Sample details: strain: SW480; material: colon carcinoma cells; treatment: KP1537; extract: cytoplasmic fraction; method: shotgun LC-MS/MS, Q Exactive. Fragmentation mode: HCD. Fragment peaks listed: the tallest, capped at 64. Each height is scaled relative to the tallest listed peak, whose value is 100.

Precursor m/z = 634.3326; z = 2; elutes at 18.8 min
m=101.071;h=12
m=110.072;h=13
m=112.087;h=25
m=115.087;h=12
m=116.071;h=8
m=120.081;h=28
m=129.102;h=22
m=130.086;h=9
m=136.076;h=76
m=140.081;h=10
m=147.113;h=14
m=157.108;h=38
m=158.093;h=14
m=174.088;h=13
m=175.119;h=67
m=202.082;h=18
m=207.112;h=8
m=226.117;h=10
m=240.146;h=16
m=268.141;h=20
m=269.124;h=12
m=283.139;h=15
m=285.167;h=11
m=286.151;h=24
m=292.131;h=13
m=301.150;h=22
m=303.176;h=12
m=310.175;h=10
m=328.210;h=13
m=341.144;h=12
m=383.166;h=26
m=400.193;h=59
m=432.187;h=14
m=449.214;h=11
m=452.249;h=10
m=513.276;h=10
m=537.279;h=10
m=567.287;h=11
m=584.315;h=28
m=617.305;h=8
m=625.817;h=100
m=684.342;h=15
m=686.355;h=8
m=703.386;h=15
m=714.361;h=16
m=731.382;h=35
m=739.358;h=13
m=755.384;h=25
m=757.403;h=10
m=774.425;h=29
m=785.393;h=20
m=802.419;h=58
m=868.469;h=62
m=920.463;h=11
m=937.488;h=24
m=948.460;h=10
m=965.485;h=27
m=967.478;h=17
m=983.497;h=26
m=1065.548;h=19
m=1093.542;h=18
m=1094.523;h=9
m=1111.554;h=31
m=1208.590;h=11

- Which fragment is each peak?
  175.119: y1, 303.176: y2, 537.279: y4, 684.342: y5, 755.384: y6, 868.469: y7, 983.497: y8, 1111.554: y9, 285.167: b2, 400.193: b3, 513.276: b4, 584.315: b5, 731.382: b6, 802.419: b7, 965.485: b8, 1093.542: b9, 157.108: y1-H2O, 158.093: y1-NH3, 286.151: y2-NH3, 449.214: y3-NH3, 1094.523: y9-NH3, 268.141: b2-NH3, 383.166: b3-NH3, 567.287: b5-NH3, 714.361: b6-NH3, 785.393: b7-NH3, 948.460: b8-NH3, 703.386: a6, 774.425: a7, 937.488: a8, 1065.548: a9, 625.817: precursor-NH3++, 292.131: YQ internal, 101.071: Imm-Q, 112.087: Imm-R-NH3, 120.081: Imm-F, 136.076: Imm-Y

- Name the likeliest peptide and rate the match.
  RQDIAFAYQR
Estimated confidence: near certain, 99%